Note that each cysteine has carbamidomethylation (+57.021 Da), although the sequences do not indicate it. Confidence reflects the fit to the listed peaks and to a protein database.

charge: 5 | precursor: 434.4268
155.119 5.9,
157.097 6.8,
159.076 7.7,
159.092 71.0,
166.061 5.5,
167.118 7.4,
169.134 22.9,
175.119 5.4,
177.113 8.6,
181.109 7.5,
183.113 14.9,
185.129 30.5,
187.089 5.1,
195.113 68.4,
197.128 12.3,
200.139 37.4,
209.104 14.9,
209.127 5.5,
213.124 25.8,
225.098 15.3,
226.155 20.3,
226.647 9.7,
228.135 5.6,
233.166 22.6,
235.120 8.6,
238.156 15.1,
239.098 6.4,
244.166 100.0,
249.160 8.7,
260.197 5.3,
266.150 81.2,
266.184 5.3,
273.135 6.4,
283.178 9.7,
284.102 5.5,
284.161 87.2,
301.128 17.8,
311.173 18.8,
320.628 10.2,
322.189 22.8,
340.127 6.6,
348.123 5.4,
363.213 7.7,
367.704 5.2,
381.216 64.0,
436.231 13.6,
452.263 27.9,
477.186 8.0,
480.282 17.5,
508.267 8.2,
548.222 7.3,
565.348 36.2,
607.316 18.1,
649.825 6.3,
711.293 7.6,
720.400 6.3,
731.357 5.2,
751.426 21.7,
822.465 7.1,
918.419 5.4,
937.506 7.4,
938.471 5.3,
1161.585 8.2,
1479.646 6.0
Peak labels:
y2: 244.17
b3: 284.16
b3-H2O: 266.15
Imm-W: 159.09
b2-H2O: 195.11
b4: 381.22
internal-NL-CO: 200.14
y5: 565.35
a2: 185.13
y4: 452.26
b2: 213.12
internal-PV-CO: 169.13
internal-LAH: 322.19
y6: 751.43
y2-H2O: 226.16
internal-PVN: 311.17
b11-H2O++: 607.32
internal-YH: 301.13
b5: 480.28
internal-HS: 225.10
internal-AH: 209.10
internal-PV: 197.13
y5++: 283.18
internal-HP: 235.12
internal-WLAH: 508.27
y10: 1161.59
internal-HSHD: 477.19
internal-SA: 159.08
y3-H2O: 363.21
internal-AH-CO: 181.11
y7: 822.47
internal-SHD: 340.13
internal-YH-CO: 273.14
y11++: 649.83
internal-NL: 228.14
y6-NH3++: 367.70
y12++: 731.36
Sequence: (+26)-VSAPVNLYHSHDAWLAHPK (0.90)
Modifications: an acetaldehyde adduct on the N-terminus
Explained intensity: 81%
Bonds covered: 12 of 18
Taxon: Bombyx mori
Neutral mass: 2167.098 Da
Residues the ladder does not order: V1-S2, N6-L7, S10-D12, A16-H17, P18-K19

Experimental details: Sample from Bombyx mori. Recorded for this sample: material: whole animal; time: egg, freshly laid (white); stage: egg. Protein cleavage by trypsin. Spectra were acquired by HCD fragmentation; the instrument was Orbitrap Exploris 480.